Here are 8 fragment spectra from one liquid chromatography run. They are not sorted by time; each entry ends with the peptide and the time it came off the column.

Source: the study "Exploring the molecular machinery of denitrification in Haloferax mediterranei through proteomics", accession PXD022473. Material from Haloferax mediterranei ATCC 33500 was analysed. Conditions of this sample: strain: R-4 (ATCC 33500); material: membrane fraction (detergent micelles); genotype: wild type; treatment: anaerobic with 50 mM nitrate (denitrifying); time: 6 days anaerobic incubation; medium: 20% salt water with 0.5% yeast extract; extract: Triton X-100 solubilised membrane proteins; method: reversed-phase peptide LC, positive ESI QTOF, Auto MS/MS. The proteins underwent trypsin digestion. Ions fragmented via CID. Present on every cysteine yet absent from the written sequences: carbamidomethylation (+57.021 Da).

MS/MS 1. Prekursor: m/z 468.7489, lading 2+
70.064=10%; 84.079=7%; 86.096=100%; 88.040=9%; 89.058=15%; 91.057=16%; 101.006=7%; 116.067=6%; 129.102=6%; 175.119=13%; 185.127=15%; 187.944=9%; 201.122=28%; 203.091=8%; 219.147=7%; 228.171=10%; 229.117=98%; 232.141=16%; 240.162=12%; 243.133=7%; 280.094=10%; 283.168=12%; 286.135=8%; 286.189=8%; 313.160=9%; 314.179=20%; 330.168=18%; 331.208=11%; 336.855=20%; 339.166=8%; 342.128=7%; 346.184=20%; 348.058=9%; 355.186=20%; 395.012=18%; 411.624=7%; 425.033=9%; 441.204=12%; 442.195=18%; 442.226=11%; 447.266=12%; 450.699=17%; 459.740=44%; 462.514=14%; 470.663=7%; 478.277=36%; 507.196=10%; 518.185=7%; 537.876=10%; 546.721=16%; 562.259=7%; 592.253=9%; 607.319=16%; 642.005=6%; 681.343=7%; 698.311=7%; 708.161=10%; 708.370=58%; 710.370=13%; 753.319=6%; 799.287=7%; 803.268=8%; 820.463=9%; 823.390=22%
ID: LDTEFVGR
Conf.: 90%
Also possible: -
Ions assigned:
mz,ion
175.119,y1
232.141,y2
331.208,y3
478.277,y4
607.319,y5
708.370,y6
823.390,y7
229.117,b2
330.168,b3
314.179,y3-NH3
441.204,b4-H2O
201.122,a2
459.740,p-H2O++
86.096,imm L/I
88.040,imm D
Retention time: 40.0 min

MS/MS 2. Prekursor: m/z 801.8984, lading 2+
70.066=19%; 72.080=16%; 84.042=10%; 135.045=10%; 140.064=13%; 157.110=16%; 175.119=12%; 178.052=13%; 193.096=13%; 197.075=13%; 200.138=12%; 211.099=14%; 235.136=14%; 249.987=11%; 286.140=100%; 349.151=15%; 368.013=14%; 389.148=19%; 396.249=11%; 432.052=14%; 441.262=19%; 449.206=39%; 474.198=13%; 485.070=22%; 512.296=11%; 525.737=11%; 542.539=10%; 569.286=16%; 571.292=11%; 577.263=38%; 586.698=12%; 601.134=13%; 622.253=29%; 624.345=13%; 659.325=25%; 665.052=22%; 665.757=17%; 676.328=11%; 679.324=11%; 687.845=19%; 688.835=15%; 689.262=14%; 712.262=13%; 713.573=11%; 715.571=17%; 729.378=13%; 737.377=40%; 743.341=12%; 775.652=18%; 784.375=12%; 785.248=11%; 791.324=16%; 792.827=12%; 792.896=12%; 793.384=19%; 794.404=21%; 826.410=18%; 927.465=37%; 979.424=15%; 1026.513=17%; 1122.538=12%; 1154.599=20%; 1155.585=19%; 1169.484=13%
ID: (+42.01)-SVGYQVTSDHQLAR
Conf.: 99%
Also possible: -
Ions assigned:
mz,ion
175.119,y1
624.345,y5
826.410,y7
927.465,y8
1026.513,y9
1154.599,y10
659.325,y11++
687.845,y12++
737.377,y13++
286.140,b3
449.206,b4
577.263,b5
676.328,b6
979.424,b9
679.324,b12++
157.110,y1-H2O
569.286,y10-NH3++
792.896,p-H2O++
793.384,p-NH3++
349.151,internal GYQ
72.080,imm V
Retention time: 45.8 min

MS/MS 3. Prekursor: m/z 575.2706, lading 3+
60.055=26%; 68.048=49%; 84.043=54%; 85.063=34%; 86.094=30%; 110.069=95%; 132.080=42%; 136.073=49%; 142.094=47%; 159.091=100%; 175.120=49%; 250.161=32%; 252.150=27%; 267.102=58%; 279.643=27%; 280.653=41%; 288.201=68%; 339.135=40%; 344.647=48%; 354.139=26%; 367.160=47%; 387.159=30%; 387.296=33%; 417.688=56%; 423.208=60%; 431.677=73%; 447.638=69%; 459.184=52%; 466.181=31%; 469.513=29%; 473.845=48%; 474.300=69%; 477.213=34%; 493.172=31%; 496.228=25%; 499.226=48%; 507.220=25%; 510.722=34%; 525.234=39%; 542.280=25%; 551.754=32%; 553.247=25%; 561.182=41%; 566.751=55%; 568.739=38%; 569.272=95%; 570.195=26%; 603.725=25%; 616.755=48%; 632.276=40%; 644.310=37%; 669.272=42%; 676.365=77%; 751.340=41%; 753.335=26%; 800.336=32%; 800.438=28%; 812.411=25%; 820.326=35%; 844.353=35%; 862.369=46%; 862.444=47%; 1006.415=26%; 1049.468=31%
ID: LHEHDTEWSDSVLR
Conf.: 99%
Also possible: -
Ions assigned:
mz,ion
175.120,y1
288.201,y2
474.300,y4
676.365,y6
862.444,y7
632.276,b5
367.160,b6++
862.369,b7
669.272,b11++
423.208,y7-NH3++
844.353,b7-H2O
616.755,b10-H2O++
569.272,p-H2O+++
354.139,internal HDT
84.043,imm E-H2O
86.094,imm L/I
110.069,imm H
159.091,imm W
Retention time: 44.3 min

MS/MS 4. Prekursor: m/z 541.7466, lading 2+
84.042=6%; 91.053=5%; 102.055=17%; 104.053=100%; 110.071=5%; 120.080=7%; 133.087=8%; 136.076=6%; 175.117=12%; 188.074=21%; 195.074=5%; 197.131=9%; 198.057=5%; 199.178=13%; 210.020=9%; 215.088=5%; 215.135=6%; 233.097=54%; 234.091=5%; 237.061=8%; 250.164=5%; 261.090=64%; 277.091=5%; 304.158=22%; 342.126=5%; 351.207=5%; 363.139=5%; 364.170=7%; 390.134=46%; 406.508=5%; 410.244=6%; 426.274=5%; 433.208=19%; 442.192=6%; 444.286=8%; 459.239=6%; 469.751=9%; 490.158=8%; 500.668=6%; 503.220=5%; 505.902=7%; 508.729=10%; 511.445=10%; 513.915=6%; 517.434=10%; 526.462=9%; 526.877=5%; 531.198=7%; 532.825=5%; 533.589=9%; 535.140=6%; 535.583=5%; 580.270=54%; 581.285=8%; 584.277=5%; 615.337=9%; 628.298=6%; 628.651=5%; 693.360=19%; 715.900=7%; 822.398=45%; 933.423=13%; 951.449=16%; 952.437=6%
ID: MEELFEER
Conf.: 99%
Also possible: -
Ions assigned:
mz,ion
175.117,y1
304.158,y2
433.208,y3
580.270,y4
693.360,y5
822.398,y6
951.449,y7
261.090,b2
390.134,b3
503.220,b4
933.423,y7-H2O
233.097,a2
102.055,imm E
104.053,imm M
120.080,imm F
Retention time: 48.7 min

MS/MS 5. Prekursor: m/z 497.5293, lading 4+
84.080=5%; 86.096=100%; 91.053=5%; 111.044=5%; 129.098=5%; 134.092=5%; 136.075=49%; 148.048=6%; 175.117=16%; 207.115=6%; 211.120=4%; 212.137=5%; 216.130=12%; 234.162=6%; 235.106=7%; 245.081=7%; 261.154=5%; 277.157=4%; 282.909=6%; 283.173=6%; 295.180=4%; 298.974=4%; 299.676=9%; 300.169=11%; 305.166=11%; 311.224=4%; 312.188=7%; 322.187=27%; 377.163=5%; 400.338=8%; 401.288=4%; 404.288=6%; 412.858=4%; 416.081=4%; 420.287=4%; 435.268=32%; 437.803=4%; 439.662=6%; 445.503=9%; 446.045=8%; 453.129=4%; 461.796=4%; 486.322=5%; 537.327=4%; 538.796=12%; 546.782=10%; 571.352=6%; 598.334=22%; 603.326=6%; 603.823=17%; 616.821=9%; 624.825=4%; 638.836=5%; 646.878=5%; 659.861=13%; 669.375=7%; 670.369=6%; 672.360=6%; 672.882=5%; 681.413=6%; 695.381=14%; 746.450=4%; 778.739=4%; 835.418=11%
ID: SKIDEVYKELLAYLFR
Conf.: 99%
Also possible: -
Ions assigned:
mz,ion
175.117,y1
322.187,y2
435.268,y3
598.334,y4
299.676,y4++
669.375,y5
216.130,b2
672.360,b6
835.418,b7
546.782,b9++
603.326,b10++
659.861,b11++
695.381,b12++
305.166,y2-NH3
312.188,b3-NH3
235.106,internal AY
84.080,imm K-NH3
86.096,imm L/I
136.075,imm Y
Retention time: 125.5 min

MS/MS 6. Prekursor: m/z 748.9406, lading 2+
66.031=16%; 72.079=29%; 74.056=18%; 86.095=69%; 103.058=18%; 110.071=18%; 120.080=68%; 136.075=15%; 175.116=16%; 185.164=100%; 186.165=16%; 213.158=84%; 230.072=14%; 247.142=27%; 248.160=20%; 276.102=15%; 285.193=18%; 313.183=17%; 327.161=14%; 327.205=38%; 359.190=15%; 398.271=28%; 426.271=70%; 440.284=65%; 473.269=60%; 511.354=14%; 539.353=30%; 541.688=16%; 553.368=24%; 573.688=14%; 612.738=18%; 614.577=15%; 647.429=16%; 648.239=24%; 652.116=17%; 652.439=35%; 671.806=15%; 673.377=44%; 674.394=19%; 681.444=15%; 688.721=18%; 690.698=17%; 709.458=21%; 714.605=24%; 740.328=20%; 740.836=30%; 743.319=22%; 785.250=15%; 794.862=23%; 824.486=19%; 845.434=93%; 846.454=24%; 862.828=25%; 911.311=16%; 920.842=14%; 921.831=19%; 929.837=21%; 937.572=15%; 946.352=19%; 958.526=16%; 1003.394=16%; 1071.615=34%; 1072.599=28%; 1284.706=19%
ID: IVGGVLIGDLSPQTK
Conf.: 99%
Also possible: -
Ions assigned:
mz,ion
248.160,y2
473.269,y4
673.377,y6
845.434,y8
958.526,y9
1071.615,y10
1284.706,y13
213.158,b2
327.205,b4
426.271,b5
539.353,b6
652.439,b7
709.458,b8
824.486,b9
937.572,b10
359.190,y3-NH3
185.164,a2
72.079,imm V
86.095,imm L/I
Retention time: 76.1 min

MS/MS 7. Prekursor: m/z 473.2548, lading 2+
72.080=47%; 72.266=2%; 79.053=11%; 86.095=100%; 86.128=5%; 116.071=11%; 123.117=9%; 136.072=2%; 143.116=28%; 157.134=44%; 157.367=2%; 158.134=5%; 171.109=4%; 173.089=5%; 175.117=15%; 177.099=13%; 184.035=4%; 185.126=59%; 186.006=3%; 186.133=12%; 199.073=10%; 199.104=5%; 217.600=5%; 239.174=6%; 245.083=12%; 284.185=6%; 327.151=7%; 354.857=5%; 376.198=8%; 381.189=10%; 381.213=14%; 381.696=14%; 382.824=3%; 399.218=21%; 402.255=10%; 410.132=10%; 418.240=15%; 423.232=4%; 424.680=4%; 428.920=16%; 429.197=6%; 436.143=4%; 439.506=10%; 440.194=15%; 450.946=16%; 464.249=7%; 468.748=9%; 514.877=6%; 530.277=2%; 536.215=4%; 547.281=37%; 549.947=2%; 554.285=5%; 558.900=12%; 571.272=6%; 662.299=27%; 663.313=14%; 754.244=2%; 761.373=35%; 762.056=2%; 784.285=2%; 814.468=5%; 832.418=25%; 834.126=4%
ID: LAVDESVGR
Conf.: 99%
Also possible: -
Ions assigned:
mz,ion
175.117,y1
418.240,y4
547.281,y5
662.299,y6
761.373,y7
381.189,y7++
832.418,y8
185.126,b2
399.218,b4
381.213,b4-H2O
157.134,a2
464.249,p-H2O++
143.116,internal AV-CO
171.109,internal AV
72.080,imm V
86.095,imm L/I
Retention time: 30.4 min

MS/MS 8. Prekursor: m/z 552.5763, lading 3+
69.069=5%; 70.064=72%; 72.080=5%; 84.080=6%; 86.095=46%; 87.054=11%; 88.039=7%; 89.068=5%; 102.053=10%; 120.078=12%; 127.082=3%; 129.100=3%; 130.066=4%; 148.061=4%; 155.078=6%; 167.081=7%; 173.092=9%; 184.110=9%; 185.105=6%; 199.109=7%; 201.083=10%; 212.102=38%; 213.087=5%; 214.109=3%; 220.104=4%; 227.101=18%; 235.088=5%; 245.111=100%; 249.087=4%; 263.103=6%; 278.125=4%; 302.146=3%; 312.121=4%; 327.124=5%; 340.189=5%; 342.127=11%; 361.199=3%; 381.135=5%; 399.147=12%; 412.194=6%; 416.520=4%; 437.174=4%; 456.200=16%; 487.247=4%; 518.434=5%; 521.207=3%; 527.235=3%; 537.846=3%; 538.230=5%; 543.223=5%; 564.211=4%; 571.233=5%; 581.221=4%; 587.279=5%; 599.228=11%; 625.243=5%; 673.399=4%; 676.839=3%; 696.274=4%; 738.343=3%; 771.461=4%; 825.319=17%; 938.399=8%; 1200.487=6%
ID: AEGPEDPEIFDPNPE
Conf.: 99%
Also possible: -
Ions assigned:
mz,ion
148.061,y1
245.111,y2
456.200,y4
571.233,y5
201.083,b2
599.228,b6
696.274,b7
825.319,b8
938.399,b9
1200.487,b11
227.101,y2-H2O
342.127,y3-NH3
581.221,b6-H2O
173.092,a2
155.078,internal GP
212.102,internal PN
213.087,internal DP
327.124,internal DPN
399.147,internal GPED
487.247,internal PEIF
70.064,imm P
86.095,imm L/I
87.054,imm N
88.039,imm D
102.053,imm E
120.078,imm F
Retention time: 63.4 min